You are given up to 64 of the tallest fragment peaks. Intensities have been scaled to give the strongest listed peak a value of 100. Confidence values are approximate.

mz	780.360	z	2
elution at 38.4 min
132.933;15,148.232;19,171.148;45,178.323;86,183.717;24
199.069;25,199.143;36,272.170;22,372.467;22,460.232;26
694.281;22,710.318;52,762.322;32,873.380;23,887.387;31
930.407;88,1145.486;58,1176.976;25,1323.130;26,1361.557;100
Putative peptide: VVSESQGYSYGPMR (0.90)
Modifications: none
Molecular formula: C67H102N18O23S
Monoisotopic mass: 1558.7086 Da
Explained intensity: 55%
Bonds covered: 6 of 13
Measured neutral mass: 1558.705 Da
Residues whose order the peaks leave open: S3-E4, S5-Q6, S9-Y10, G11-R14
Fragment matches: 171.148 a2; 199.143 b2; 460.232 y4; 710.318 y6; 873.380 y7; 930.407 y8; 1145.486 y10; 1361.557 y12

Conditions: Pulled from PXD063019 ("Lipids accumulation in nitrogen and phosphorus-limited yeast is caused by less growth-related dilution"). The study's record names Yarrowia lipolytica and Rhodotorula toruloides. Sample conditions: strain: IFO0880; material: cells; method: label-free data-dependent acquisition, Orbitrap Fusion Lumos. Protein cleavage by trypsin. Method used for fragmentation: HCD.